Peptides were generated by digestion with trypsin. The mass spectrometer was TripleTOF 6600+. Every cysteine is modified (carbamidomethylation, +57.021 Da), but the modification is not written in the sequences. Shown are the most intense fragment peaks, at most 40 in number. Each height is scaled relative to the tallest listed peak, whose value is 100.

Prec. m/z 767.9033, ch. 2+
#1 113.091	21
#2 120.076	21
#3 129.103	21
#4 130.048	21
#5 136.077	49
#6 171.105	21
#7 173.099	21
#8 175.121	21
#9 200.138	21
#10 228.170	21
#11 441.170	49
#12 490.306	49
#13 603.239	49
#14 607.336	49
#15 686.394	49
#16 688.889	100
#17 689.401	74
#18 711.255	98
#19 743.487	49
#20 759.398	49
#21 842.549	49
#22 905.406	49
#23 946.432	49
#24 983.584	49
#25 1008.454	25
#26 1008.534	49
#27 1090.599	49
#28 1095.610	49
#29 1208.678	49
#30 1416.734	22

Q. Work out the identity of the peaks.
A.
175.121,y1
743.487,y6
842.549,y7
490.306,y8²⁺
1208.678,y10
441.170,b3
905.406,b7
759.398,parent-NH3²⁺
136.077,immonium Y

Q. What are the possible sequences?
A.
1) YYNDHVIQLITR	99%